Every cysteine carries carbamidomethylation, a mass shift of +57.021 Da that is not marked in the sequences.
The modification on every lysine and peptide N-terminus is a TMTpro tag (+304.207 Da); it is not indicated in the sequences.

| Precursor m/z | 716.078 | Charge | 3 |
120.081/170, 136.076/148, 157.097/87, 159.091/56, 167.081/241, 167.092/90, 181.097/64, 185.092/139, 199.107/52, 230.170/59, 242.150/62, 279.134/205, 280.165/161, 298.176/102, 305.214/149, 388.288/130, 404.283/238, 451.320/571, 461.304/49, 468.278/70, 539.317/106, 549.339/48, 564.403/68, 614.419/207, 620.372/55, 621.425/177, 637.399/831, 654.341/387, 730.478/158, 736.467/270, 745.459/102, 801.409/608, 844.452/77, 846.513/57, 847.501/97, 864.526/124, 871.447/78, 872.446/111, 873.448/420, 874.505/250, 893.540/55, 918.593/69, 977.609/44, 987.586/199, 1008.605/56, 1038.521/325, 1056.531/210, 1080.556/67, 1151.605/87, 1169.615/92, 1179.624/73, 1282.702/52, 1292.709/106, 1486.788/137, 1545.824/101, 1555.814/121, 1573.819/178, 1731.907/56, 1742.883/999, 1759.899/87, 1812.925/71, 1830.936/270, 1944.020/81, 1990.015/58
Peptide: YADFAPSLLQVWK
P(correct): 0.99
Elemental formula: C91[13C]14H158N18[15N]4O25 | Theoretical neutral mass: 2145.2120 Da | Bond coverage: 11 of 12 | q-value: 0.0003 | Source protein: UPF2, regulator of nonsense mediated mRNA decay (Upf2, A0ABK0L3P4) | Protein positions: 240-252 | Organism: Rattus norvegicus | Order taken from the database: P6-S7
Annotation:
637.40  y2
801.41  b4
451.32  y1
654.34  b3
1038.52  b7-H2O
736.47  y3
167.08  internal-PS-H2O
1056.53  b7
120.08  imm(F)
280.17  internal-PSL-H2O
305.21  whole tag
136.08  imm(Y)
185.09  internal-PS
864.53  y4
872.45  b5
539.32  b2
298.18  internal-PSL
847.50  y4-NH3
1169.62  b8
157.10  internal-PS-CO
1151.61  b8-H2O
844.45  a5
468.28  b1
242.15  internal-LQ
846.51  y4-H2O
159.09  imm(W)
620.37  y2-NH3
1282.70  b9
977.61  y5

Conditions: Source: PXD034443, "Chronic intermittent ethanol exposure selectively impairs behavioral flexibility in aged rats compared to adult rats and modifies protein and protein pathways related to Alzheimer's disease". The sample was sourced from Rattus norvegicus. The sample: material: hippocampus; time: aged (70 weeks old at start); tmt mix: ethanol gavage and water gavage rats; fraction: 18. The digest was prepared with trypsin. The measurements were made on Q Exactive HF.